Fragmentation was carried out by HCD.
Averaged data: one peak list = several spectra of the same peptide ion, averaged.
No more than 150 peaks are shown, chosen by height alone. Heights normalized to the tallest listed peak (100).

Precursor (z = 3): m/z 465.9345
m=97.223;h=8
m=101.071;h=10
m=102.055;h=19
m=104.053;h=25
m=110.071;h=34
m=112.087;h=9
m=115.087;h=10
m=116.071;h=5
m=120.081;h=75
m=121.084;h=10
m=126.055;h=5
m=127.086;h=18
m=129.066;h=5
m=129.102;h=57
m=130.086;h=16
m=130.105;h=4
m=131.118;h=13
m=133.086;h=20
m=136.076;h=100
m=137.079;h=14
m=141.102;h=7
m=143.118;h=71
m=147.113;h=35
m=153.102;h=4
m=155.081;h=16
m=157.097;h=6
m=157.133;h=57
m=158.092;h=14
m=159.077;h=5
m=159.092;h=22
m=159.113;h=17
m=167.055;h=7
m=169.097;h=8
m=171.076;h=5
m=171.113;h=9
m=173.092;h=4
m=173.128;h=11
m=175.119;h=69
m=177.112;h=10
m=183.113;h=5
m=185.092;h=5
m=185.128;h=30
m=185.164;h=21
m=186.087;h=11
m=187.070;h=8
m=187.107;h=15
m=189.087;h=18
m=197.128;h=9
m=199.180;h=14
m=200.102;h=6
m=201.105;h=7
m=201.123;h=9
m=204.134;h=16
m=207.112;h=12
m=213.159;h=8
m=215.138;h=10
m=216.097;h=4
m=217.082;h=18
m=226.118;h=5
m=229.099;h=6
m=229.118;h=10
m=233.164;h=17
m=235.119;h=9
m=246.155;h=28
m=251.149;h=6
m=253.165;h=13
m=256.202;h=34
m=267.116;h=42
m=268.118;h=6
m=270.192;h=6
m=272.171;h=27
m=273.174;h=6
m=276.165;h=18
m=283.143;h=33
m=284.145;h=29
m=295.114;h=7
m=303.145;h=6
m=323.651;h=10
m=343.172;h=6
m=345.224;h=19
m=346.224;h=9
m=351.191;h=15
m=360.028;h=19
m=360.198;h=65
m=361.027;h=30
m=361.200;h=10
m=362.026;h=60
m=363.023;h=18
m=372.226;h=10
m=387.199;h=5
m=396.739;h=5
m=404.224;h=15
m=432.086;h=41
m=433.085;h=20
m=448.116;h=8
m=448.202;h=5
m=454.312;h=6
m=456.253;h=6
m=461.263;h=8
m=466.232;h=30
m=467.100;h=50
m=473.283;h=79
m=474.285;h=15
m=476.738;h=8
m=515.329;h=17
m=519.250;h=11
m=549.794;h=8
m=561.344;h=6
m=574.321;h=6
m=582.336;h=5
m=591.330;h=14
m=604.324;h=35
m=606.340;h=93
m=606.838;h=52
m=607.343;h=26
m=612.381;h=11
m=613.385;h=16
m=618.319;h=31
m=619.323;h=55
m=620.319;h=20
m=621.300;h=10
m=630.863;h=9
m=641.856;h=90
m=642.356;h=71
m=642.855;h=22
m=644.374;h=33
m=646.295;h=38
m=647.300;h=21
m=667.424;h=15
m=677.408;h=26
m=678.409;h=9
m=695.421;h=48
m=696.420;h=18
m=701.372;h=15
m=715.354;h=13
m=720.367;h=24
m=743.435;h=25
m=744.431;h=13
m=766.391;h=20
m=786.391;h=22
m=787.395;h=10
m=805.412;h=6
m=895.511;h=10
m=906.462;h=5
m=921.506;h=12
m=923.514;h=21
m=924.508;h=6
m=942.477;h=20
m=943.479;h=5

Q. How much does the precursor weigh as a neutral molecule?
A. 1394.782 Da, which is the difference m/z − 1.00728 multiplied by 3.

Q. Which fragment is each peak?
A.
606.340 → y11++
641.856 → y12++
473.283 → y4+
642.356 → y12++ isotope
175.119 → y1+
360.198 → y3+
157.133 → a2+
606.838 → y11++ isotope
695.421 → b7+
604.324 → y5+
185.128 → b2+
677.408 → b7-H2O+
607.343 → y11++ 2nd isotope
104.053 → immonium M
642.855 → y12++ 2nd isotope
923.514 → b9+
942.477 → y9+
696.420 → b7+ isotope
701.372 → y6+
351.191 → y6++
474.285 → y4+ isotope
667.424 → a7+
158.092 → y1-NH3+
101.071 → immonium Q
895.511 → a9+
361.200 → y3+ isotope
678.409 → b7-H2O+ isotope
112.087 → immonium R-NH3
549.794 → y10++
924.508 → b9+ isotope
454.312 → b4+
343.172 → y3-NH3+
456.253 → y4-NH3+
396.739 → b8++
943.479 → y9+ isotope

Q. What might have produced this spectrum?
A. LAIRPGSPMIGQR [confident]

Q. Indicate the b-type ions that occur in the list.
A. b2, b4, b7, b8 and b9.

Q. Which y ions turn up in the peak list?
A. y1, y3, y4, y5, y6, y9, y10, y11 and y12.

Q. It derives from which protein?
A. Uncharacterized transporter YfbS (yfbS, P0AFU2), residues 233 to 245.